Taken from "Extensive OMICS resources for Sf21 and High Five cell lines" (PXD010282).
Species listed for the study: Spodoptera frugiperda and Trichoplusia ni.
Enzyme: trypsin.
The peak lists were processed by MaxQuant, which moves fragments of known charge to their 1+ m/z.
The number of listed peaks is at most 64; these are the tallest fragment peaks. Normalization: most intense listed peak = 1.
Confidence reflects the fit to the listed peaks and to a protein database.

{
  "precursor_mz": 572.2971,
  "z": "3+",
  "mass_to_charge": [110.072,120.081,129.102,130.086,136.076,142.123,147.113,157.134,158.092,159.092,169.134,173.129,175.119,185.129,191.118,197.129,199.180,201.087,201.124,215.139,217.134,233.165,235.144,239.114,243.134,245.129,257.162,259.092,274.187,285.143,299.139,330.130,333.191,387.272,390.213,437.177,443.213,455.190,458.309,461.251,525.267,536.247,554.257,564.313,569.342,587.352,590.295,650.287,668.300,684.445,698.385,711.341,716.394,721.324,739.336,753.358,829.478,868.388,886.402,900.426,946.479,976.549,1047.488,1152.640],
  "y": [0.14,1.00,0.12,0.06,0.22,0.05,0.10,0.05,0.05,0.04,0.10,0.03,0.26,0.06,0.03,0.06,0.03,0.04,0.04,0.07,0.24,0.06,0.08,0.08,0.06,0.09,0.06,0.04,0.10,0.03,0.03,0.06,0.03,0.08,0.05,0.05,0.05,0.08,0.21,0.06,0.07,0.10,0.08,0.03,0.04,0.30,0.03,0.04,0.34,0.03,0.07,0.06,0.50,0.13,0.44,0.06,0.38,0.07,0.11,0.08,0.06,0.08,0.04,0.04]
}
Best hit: HTESVNAFLEEAIVR
Confidence: high
Formula: C75H119N21O25 | Precursor error: +0.5 ppm | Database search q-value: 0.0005 | Protein: Deoxyribodipyrimidine photo-lyase (LOC118282024, A0A9R0ETD8) | Position in protein: 383-397 | Taxon: Spodoptera frugiperda | Observed mass: 1713.869 Da
Interpreted peaks: 110.072 imm H | 120.081 imm F | 157.134 AI-CO internal | 158.092 y1-NH3 | 175.119 y1 | 185.129 AI internal | 201.087 EA internal | 215.139 LE-CO internal | 239.114 b2 | 243.134 LE internal | 257.162 y2-NH3 | 259.092 EE internal | 274.187 y2 | 330.130 EEA internal | 387.272 y3 | 437.177 b4-H2O | 443.213 LEEA internal | 455.190 b4 | 458.309 y4 | 536.247 b5-H2O | 554.257 b5 | 569.342 y5-H2O | 587.352 y5 | 650.287 b6-H2O | 668.300 b6 | 698.385 y6-H2O | 711.341 a7 | 716.394 y6 | 721.324 b7-H2O | 739.336 b7 | 829.478 y7 | 868.388 b8-H2O | 886.402 b8 | 976.549 y8